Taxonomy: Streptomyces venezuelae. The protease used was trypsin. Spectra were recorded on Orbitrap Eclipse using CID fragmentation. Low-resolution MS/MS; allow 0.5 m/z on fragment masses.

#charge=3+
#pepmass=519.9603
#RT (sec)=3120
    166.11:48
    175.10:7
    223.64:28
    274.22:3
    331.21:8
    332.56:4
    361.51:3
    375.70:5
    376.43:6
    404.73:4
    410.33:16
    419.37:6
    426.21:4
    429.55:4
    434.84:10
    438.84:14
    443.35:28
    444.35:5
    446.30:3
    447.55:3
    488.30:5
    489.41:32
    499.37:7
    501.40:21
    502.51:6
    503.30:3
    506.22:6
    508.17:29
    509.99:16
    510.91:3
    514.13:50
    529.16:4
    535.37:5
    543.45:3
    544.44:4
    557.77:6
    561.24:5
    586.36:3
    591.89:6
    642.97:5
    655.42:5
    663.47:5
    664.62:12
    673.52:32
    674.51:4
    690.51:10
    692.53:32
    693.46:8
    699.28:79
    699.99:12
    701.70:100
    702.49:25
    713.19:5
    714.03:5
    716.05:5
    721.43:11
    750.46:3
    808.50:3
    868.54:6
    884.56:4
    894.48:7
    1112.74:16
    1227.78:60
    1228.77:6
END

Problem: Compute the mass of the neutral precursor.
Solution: 1556.859 Da = 3 × (m/z − 1.00728).

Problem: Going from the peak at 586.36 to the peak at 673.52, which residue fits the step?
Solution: The gap is 87.16, which matches serine (S), residue mass 87.03.

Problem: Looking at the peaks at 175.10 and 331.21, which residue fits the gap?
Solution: The observed gap, 156.11, agrees with the residue mass of arginine (R), 156.10.

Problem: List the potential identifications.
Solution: (tmtpro)-ALPSPNLDDRR
Certainty: high

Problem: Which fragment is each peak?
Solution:
166.11: y2++
175.10: y1+
223.64: y3++
331.21: y2+
376.43: b1+
446.30: y3+
489.41: b2+
499.37: b7++
514.13: p-H2O+++
535.37: y9++
561.24: y4+
586.36: b3+
591.89: y10++
655.42: b4-H2O+
673.52: b4+
692.53: b10++
868.54: y7-NH3+
884.56: b6+
1112.74: b8+
1227.78: b9+
1228.77: b9+ iso1

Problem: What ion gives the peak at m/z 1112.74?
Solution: The peak at m/z 1112.74 belongs to b8+, i.e. the first 8 residues (ALPSPNLD), charge 1+.